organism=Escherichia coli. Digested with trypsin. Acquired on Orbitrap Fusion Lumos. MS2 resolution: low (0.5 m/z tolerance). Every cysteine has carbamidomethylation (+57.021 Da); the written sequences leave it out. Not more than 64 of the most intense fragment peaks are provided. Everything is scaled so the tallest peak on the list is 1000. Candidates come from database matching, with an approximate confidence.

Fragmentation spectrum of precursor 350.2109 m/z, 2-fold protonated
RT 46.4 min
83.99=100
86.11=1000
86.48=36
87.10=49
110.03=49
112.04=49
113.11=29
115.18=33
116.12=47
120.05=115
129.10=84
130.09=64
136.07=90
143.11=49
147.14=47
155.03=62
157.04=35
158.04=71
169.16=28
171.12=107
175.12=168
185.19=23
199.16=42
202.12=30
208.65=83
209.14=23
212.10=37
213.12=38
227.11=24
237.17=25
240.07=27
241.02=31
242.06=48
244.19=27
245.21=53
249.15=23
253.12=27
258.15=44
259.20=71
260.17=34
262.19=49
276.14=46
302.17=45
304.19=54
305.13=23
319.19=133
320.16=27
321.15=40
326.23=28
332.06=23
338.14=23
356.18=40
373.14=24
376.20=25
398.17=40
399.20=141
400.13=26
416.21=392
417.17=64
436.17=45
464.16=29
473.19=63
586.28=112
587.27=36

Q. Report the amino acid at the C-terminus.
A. R, arginine.

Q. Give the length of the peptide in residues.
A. 7 residues.

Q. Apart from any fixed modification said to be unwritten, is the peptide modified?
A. Nope.

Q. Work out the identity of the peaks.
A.
ion	m/z
y4	416.21
y1	175.12
y4-NH3	399.20
y3	319.19
y6	586.28
b2	171.12
y4++	208.65
y4 M+1	417.17
a2	143.11
y2	262.19
y3-NH3	302.17
y4-H2O	398.17
y6 M+1	587.27
y2-H2O	244.19
y4-NH3 M+1	400.13

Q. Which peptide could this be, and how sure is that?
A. LGLPGSR (very high, 99%)

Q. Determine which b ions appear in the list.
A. b2.

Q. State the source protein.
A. Valine--pyruvate aminotransferase (avtA, P09053), residues 250 to 256.

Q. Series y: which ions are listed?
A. y1, y2, y3, y4 and y6.